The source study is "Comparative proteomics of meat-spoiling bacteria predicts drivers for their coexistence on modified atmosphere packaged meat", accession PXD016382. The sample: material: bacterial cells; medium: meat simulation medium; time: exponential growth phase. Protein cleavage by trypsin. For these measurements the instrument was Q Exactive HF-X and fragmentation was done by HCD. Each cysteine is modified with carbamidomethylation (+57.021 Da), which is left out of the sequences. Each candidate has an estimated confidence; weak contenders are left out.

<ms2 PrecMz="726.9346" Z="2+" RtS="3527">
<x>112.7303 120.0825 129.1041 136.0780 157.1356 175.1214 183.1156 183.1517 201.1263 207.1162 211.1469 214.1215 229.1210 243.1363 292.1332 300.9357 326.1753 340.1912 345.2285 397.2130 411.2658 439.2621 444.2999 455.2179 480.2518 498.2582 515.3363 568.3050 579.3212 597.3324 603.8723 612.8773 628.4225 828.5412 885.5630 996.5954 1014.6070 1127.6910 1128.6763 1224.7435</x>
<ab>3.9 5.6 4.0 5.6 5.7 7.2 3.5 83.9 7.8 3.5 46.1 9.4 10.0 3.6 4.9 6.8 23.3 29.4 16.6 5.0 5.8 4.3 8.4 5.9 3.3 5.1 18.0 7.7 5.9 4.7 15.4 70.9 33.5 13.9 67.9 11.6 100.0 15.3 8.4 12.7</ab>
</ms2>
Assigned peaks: 175.1214 y1, 183.1517 int. PI-CO, 201.1263 a2, 211.1469 int. PI, 229.1210 b2, 243.1363 int. IE, 326.1753 b3, 340.1912 int. PIE, 345.2285 y3, 397.2130 int. PIEG, 411.2658 a4, 439.2621 b4, 444.2999 y4, 455.2179 int. DPIE, 515.3363 y5, 568.3050 b5, 597.3324 int. PIEGTV, 603.8723 y12-H2O^2, 612.8773 y12^2, 628.4225 y6, 828.5412 y8, 885.5630 y9, 996.5954 y10-H2O, 1014.6070 y10, 1127.6910 y11, 1224.7435 y12
Top candidate: LDPIEGTVIAVGLR (prob. 99%)
PTMs: none; Formula: C65H113N17O20; Cleavages seen: 10 of 13; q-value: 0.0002; Protein: Mechanosensitive ion channel family protein (RAK27_06815, A0AAW9K0I7); Protein positions: 161-174; Neutral mass: 1451.855 Da